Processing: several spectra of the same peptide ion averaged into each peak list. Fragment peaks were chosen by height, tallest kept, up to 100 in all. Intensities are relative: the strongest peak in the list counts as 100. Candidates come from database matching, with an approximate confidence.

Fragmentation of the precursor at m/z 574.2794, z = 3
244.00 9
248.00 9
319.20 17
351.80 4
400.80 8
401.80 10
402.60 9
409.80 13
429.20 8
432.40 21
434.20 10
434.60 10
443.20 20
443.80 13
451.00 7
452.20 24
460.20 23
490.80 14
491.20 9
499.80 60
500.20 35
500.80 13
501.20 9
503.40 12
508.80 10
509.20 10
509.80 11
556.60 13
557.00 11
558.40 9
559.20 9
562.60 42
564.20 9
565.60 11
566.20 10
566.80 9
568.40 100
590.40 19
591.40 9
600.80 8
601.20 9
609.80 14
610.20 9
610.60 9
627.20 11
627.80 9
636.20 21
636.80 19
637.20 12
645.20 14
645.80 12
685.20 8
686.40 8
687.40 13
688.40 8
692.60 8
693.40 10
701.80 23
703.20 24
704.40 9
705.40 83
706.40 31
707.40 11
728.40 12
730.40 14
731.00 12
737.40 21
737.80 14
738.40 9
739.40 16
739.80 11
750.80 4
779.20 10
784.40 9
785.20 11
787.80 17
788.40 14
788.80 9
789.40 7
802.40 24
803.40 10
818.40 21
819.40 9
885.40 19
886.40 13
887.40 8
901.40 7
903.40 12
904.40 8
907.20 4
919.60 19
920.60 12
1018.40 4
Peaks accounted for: 319.20 y3, 400.80 y8-H2O^2, 409.80 y8^2, 432.40 y4, 443.20 b4-NH3 or b8-H2O^2, 452.20 b8^2, 460.20 b4, 499.80 b9-H2O^2, 503.40 y5, 508.80 b9^2, 509.80 y10^2, 568.40 prec-H2O^3, 590.40 y6, 591.40 y6+i, 609.80 b11^2, 687.40 y7-H2O, 701.80 b13^2, 703.20 b6, 705.40 y7, 706.40 y7+i, 737.40 b14^2, 739.40 y14^2, 802.40 b7, 818.40 y8, 819.40 y8+i, 885.40 b8-H2O, 886.40 b8-H2O+i, 903.40 b8, 904.40 b8+i, 919.60 y9, 920.60 y9+i
Putative IDs:
1) DQTDDQVTIDSAIATK	0.99
Mods: none | Formula: C70H117N19O31 | Bond coverage: 11 of 15 | Order not fixed by the main ion series: D1-Q2, T3-D4, D5-Q6, T15-K16

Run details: The analysed material came from Danio rerio. The method of fragmentation was CID. MS2 resolution: low (0.5 m/z tolerance).